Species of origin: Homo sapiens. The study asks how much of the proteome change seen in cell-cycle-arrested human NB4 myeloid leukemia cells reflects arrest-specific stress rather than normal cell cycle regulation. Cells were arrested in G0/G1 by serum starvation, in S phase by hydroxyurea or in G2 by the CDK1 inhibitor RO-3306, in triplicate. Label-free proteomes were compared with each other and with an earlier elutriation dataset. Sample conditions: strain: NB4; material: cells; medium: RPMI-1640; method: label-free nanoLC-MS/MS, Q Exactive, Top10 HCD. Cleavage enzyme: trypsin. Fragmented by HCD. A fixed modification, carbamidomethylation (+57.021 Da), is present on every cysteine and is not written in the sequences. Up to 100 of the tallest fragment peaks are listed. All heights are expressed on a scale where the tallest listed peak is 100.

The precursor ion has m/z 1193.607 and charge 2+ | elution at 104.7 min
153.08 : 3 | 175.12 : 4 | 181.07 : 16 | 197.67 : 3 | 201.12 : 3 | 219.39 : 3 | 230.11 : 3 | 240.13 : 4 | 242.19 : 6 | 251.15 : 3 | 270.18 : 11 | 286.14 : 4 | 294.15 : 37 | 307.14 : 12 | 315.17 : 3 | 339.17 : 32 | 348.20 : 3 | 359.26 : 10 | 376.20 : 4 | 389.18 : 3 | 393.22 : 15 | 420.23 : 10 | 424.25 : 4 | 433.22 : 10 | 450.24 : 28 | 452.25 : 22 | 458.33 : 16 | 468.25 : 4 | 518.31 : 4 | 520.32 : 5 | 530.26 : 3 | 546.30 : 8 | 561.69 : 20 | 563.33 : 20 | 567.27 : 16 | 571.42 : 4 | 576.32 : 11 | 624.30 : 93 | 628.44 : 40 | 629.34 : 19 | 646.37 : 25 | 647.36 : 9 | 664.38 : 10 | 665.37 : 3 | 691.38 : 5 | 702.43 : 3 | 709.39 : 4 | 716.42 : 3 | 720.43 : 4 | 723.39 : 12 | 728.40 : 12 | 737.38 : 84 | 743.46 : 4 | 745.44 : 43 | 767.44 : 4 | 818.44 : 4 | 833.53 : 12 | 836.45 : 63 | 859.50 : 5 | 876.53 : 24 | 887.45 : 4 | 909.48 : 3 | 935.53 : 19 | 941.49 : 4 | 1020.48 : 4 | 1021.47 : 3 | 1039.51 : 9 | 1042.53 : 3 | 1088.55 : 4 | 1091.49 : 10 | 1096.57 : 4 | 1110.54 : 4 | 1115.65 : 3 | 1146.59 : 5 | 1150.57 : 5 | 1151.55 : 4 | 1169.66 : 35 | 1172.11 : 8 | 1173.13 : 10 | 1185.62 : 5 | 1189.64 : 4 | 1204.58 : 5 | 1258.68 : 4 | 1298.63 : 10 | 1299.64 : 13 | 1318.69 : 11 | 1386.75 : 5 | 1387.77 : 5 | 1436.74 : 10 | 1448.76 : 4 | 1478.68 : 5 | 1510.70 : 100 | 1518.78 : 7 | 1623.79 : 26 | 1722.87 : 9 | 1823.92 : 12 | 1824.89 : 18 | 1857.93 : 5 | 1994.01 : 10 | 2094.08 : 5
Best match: [Carbamyl]-HLVGLTVIPDSTAGCVFGVICK, probability 0.90
PTMs: carbamylation on the N-terminus | Share of listed intensity explained: 38% | Bonds covered: 15 of 21
Fragment matches:
1510.70	y14
745.44	b7-H2O
294.15	b2
450.24	b4
1623.79	y15
646.37	b6-H2O
876.53	b8
563.33	b5
181.07	b1
393.22	b3
1299.64	y12 isotope
307.14	y2
1823.92	y17
723.39	y6
270.18	internal LVG
576.32	y5
1994.01	y19
664.38	b6
420.23	y3
1298.63	y12
1039.51	y9
1722.87	y16
1386.75	b14-H2O
1258.68	b12-H2O
1110.54	y10
665.37	b13-H2O++
153.08	a1
230.11	internal TAG